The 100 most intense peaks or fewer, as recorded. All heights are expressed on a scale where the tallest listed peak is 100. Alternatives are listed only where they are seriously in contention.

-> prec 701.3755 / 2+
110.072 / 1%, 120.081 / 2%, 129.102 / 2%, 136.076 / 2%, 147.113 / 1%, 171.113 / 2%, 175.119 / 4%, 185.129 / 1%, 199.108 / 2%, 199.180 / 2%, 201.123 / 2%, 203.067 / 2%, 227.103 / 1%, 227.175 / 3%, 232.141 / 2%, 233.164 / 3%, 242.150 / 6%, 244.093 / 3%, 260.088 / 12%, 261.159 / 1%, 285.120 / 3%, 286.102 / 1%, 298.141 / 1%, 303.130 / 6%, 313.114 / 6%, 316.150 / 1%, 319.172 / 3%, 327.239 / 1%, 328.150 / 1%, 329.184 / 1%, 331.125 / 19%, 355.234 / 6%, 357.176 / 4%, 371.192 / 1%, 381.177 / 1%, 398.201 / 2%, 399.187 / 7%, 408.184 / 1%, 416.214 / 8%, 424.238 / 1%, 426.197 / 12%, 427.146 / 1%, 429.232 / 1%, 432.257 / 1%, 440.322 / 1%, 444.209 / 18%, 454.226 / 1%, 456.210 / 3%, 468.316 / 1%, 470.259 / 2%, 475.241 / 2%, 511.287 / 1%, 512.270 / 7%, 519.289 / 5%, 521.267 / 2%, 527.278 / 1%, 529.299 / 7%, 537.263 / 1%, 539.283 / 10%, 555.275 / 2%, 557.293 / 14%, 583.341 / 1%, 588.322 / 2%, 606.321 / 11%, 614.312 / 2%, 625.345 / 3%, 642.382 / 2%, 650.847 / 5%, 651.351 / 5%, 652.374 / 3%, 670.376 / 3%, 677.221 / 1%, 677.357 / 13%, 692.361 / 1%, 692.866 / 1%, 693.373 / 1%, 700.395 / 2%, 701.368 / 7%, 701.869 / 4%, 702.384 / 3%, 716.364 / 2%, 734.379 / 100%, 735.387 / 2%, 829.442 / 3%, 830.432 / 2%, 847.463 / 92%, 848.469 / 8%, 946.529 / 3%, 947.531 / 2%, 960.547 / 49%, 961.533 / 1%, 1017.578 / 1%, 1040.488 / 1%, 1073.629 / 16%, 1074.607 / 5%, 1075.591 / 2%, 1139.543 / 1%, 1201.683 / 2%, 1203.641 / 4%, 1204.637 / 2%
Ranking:
1) TPQ[Deamidated]GAVPAYLLDR (confidence 99%)
Mods: deamidation on Q3
Molecular formula: C63H100N16O20
Precursor mass error: +4.6 ppm
Bonds covered: 7 of 12
Protein's organism: Homo sapiens
Measured neutral mass: 1400.736 Da
Order not fixed by the main ion series: P7-D12
Fragment ions: 175.119 y1, 847.463 y7, 424.238 y7^2, 946.529 y8, 1017.578 y9, 1074.607 y10, 1203.641 y11, 650.847 y12^2, 199.108 b2, 328.150 b3, 456.210 b5, 555.275 b6, 829.442 y7-H2O, 830.432 y7-NH3, 537.263 b6-H2O, 171.113 a2, 692.361 precursor-H2O^2, 701.368 precursor^2, 357.176 Q[Deamidated]GAV internal, 454.226 PQ[Deamidated]GAV internal, 136.076 imm(Y), 651.351 y12^2+i, 692.866 precursor-H2O^2+i, 693.373 precursor-H2O^2+2i, 701.869 precursor^2+i, 848.469 y7+i, 947.531 y8+i, 1204.637 y11+i

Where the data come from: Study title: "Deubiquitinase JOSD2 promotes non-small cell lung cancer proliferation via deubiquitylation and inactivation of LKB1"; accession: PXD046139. Organism of origin: Homo sapiens. The study asks how the deubiquitinase JOSD2 promotes non-small cell lung cancer growth, and it identifies LKB1 as a substrate whose kinase activity JOSD2 suppresses. Enzymatic digestion was performed using trypsin. Which instrument and fragmentation? Q Exactive Plus and HCD.